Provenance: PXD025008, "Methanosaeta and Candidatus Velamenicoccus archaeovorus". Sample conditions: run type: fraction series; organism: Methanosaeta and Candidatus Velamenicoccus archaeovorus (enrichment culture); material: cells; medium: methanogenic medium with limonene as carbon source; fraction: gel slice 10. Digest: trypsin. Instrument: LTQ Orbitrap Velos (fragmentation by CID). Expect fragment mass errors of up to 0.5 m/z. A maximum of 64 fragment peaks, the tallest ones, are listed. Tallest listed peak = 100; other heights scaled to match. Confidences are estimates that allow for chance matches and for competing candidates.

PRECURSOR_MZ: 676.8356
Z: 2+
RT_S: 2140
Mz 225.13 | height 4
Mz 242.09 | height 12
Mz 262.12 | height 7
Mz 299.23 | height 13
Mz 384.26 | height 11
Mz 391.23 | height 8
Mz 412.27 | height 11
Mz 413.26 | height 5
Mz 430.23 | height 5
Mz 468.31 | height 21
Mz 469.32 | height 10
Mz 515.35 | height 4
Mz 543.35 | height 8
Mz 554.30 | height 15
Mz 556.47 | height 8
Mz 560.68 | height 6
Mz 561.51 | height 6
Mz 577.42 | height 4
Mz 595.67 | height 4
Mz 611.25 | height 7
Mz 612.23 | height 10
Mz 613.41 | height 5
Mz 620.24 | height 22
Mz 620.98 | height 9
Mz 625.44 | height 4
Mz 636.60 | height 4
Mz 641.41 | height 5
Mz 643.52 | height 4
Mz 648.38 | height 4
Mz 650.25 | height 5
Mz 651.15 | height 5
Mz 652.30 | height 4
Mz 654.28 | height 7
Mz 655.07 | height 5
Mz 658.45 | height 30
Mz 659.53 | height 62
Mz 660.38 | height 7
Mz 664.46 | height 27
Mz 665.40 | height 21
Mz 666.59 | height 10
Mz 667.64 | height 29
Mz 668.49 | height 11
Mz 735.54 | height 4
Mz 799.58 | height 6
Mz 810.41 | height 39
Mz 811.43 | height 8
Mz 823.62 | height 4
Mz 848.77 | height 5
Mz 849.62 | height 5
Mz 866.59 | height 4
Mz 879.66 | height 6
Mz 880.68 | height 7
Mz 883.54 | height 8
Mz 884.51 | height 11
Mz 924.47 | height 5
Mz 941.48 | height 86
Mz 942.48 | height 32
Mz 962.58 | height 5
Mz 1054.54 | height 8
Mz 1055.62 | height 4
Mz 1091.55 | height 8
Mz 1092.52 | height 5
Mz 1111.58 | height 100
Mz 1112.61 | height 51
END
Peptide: IQGIMQQYESR, 99%
Mass error: +0.9 ppm; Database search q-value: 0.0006; Measured neutral mass: 1351.657 Da
Labelled peaks: 225.13 [b2-17], 242.09 [b2], 262.12 [y2], 299.23 [b3], 384.26 [a4], 391.23 [y3], 412.27 [b4], 515.35 [a5], 543.35 [b5], 554.30 [y4], 556.47 [y9^2], 620.24 [y10^2], 654.28 [b6-17], 667.64 [prec-18^2], 799.58 [b7], 810.41 [y6], 811.43 [y6 13C], 924.47 [y7-17], 941.48 [y7], 942.48 [y7 13C], 962.58 [b8], 1054.54 [y8], 1055.62 [y8 13C], 1091.55 [b9], 1092.52 [b9 13C], 1111.58 [y9], 1112.61 [y9 13C]